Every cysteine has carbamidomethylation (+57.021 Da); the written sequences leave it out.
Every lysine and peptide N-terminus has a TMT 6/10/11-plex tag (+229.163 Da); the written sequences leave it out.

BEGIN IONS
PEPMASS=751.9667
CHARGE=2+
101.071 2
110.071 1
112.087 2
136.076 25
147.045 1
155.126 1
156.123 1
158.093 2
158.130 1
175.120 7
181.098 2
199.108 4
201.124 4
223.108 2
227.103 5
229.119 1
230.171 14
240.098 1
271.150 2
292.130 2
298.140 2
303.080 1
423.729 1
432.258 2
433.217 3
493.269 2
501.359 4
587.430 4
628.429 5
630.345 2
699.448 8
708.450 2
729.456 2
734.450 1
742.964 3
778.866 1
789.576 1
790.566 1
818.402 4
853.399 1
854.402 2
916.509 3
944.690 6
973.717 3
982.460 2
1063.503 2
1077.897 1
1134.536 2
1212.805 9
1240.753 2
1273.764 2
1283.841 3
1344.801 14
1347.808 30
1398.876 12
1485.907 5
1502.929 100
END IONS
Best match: KKGPNANS
Match probability: 0.90
Alternative assignments: none
PTMs: only the fixed ones | Calculated monoisotopic mass: 1501.9185 Da | Precursor mass error: +0.2 ppm | Cleavages seen: 5 of 7 | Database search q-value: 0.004 | Source protein: Ubiquitin-like FUBI-ribosomal protein eS30 fusion protein (FAU, P62861) | Protein's organism: Homo sapiens
Assignments:
- 916.509: y7
- 587.430: b1
- 944.690: b2
- 1212.805: b5
- 1283.841: b6
- 699.448: b7++
- 973.717: a3
- 742.964: prec-H2O++
- 1502.929: prec
- 230.171: whole tag

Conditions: This one is from Homo sapiens. Sample conditions: strain: iPSC line with NKX2-1 GFP and SFTPC tdTomato reporters; material: iPSC-derived alveolar epithelial type 2 cells; genotype: doxycycline-inducible KRAS G12D in AAVS1; extract: whole proteome; tmt mix: doxycycline vs vehicle. Digest: trypsin. Instrument for these spectra: Q Exactive HF-X. Fragments with a clear isotope pattern were recalculated as singly charged ions.